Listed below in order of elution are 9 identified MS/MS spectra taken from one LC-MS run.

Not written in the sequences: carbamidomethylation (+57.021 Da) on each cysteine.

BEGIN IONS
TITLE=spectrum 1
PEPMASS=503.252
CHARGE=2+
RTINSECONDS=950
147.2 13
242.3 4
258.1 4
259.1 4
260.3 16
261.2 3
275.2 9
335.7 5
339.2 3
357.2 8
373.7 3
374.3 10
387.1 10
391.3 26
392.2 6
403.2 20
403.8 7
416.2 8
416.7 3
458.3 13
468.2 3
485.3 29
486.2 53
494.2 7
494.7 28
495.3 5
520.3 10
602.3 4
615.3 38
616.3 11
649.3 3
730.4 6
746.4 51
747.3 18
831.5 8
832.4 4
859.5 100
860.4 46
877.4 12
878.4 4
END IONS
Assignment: AEREEMLK 0.99
Theoretical neutral mass: 1004.4961 Da
Annotated peaks: 147.2 y1; 242.3 y2-H2O; 260.3 y2; 339.2 b3-H2O; 357.2 b3; 373.7 b6^2; 374.3 y3-NH3; 391.3 y3; 392.2 y3 isotope; 403.2 y6^2; 458.3 a4; 468.2 b4-H2O; 486.2 b4; 494.2 parent-H2O^2; 520.3 y4; 615.3 b5; 616.3 b5 isotope; 649.3 y5; 746.4 b6; 747.3 b6 isotope; 831.5 a7; 859.5 b7; 860.4 b7 isotope

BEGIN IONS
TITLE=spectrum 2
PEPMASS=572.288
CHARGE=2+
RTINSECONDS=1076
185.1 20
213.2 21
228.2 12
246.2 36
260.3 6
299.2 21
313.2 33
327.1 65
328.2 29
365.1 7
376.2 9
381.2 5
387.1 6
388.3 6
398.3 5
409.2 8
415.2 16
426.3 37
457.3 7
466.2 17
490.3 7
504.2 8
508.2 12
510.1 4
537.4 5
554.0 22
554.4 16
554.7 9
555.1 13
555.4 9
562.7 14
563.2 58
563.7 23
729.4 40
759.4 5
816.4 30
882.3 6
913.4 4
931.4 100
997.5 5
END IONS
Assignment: VIDSPQQNSR 0.99
Theoretical neutral mass: 1142.5680 Da
Annotated peaks: 185.1 a2; 213.2 b2; 328.2 b3; 365.1 y6^2; 376.2 y3; 387.1 a4; 415.2 b4; 457.3 y8-H2O^2; 466.2 y8^2; 504.2 y4; 563.2 parent-H2O^2; 729.4 y6; 816.4 y7; 913.4 y8-H2O; 931.4 y8

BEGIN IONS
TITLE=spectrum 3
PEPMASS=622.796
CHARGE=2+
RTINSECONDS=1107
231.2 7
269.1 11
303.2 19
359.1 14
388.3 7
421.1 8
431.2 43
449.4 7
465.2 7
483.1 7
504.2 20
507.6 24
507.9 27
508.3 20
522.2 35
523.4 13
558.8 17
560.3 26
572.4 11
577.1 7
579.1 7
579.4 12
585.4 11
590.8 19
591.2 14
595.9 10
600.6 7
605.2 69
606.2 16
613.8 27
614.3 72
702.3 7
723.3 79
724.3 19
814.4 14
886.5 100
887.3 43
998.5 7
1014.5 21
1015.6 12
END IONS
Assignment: TEKYYEQGAR 0.99
Theoretical neutral mass: 1243.5833 Da
Annotated peaks: 231.2 b2; 303.2 y3; 359.1 b3; 431.2 y4; 504.2 b4-H2O; 507.9 y8^2; 522.2 b4; 523.4 b4 isotope; 560.3 y5; 572.4 y9^2; 613.8 parent-H2O^2; 723.3 y6; 724.3 y6 isotope; 814.4 b6; 886.5 y7; 887.3 y7 isotope; 1014.5 y8; 1015.6 y8 isotope

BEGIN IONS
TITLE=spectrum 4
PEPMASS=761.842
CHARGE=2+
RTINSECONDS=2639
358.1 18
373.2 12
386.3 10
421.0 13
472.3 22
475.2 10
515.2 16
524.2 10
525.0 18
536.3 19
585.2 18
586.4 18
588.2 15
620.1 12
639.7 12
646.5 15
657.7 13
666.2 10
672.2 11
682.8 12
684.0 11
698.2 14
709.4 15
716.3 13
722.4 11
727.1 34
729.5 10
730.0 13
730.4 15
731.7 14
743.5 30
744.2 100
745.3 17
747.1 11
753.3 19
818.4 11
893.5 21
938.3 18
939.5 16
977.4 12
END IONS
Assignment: NEEVISETTETDR 0.90
Theoretical neutral mass: 1521.6795 Da
Annotated peaks: 373.2 b3; 472.3 b4; 585.2 b5; 672.2 b6; 722.4 y6; 938.3 y8

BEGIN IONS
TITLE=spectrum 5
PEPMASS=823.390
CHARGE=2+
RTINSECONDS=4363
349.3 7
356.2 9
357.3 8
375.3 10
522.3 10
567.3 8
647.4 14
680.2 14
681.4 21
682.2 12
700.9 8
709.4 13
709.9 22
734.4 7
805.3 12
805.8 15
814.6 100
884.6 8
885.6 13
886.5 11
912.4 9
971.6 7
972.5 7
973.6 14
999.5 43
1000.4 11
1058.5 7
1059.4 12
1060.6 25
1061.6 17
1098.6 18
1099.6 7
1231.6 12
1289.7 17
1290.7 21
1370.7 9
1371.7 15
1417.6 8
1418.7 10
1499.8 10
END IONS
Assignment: LESAFVSSGNSFASSR 0.90
Theoretical neutral mass: 1644.7744 Da
Annotated peaks: 349.3 y3; 567.3 y5; 647.4 b6; 734.4 b7; 814.6 parent-H2O^2; 912.4 y9; 999.5 y10; 1000.4 y10 isotope; 1098.6 y11; 1099.6 y11 isotope

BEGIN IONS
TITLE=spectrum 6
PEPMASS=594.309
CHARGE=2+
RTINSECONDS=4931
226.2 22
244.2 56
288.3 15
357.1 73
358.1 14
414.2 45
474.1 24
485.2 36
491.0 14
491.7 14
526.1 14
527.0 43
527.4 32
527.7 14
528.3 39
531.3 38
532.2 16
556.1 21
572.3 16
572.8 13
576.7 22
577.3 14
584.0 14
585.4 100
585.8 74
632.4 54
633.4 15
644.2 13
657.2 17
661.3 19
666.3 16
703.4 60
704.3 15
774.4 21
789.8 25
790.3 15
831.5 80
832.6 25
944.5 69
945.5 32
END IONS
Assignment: NELQATGWLR 0.99
Theoretical neutral mass: 1186.6095 Da
Annotated peaks: 226.2 b2-H2O; 244.2 b2; 288.3 y2; 357.1 b3; 358.1 b3 isotope; 474.1 y3; 485.2 b4; 531.3 y4; 532.2 y4 isotope; 556.1 b5; 585.4 parent-H2O^2; 632.4 y5; 633.4 y5 isotope; 657.2 b6; 703.4 y6; 704.3 y6 isotope; 831.5 y7; 832.6 y7 isotope; 944.5 y8; 945.5 y8 isotope

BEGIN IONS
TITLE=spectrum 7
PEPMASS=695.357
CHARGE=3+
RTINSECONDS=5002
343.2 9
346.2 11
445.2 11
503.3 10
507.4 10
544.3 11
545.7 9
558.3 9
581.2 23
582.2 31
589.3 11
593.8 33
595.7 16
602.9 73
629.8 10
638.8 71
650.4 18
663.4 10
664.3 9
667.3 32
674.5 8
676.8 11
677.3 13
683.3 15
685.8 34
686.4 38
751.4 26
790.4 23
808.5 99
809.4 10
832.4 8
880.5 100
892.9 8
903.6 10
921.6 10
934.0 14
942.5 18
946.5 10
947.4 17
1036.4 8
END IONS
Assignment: SLSPSHTAVPADIGTFDGIAK 0.90
Theoretical neutral mass: 2083.0586 Da
Annotated peaks: 503.3 y5; 582.2 b12^2; 602.9 y12^2; 629.8 b13-H2O^2; 638.8 b13^2; 650.4 y6; 667.3 b14^2; 751.4 y7; 790.4 y8-H2O; 808.5 y8; 809.4 y8 isotope; 880.5 b9; 921.6 y9; 942.5 y19^2; 1036.4 y10

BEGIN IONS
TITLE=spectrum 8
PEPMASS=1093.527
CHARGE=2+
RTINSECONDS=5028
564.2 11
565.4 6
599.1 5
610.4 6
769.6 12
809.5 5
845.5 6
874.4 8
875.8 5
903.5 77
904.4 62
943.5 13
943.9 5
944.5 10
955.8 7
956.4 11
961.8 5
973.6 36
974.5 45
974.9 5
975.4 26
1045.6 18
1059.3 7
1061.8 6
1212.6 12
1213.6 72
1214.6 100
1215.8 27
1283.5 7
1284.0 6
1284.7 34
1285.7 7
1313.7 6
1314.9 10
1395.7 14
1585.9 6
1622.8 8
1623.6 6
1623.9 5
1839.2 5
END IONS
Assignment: TLQEELCVPAAAPGGQPEYR 0.90
Theoretical neutral mass: 2185.0474 Da
Annotated peaks: 564.2 y4; 874.4 b7; 903.5 y8; 956.4 b8-NH3 or y9-H2O; 973.6 b8; 974.5 y9; 1045.6 y10; 1212.6 b11; 1213.6 y12; 1585.9 y15; 1622.8 b16

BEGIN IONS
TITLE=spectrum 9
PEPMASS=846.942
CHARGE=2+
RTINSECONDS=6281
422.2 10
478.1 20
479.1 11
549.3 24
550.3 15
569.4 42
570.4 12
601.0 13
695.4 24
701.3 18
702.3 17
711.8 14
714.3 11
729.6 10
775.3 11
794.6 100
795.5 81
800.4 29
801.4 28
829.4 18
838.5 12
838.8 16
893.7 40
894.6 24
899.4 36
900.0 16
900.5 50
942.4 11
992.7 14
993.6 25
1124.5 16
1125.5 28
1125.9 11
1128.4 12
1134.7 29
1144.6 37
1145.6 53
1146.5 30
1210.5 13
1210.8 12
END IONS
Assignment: AWAEGWVVPQPPSIR 0.90
Theoretical neutral mass: 1691.8784 Da
Annotated peaks: 569.4 y5; 570.4 y5 isotope; 701.3 b6; 794.6 y7; 800.4 b7; 893.7 y8; 894.6 y8 isotope; 899.4 b8; 992.7 y9; 1124.5 b10

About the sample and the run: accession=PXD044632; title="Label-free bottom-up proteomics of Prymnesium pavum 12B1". The sample analysed here came from Prymnesium parvum. Sample conditions: strain: 12B1; material: lyophilized cell pellet; extract: tryptic peptides (urea/SDS lysate). Peptides were generated by digestion with trypsin. Peptides were fragmented with CID and the spectra were recorded on Orbitrap Fusion. Fragment tolerance: 0.5 m/z.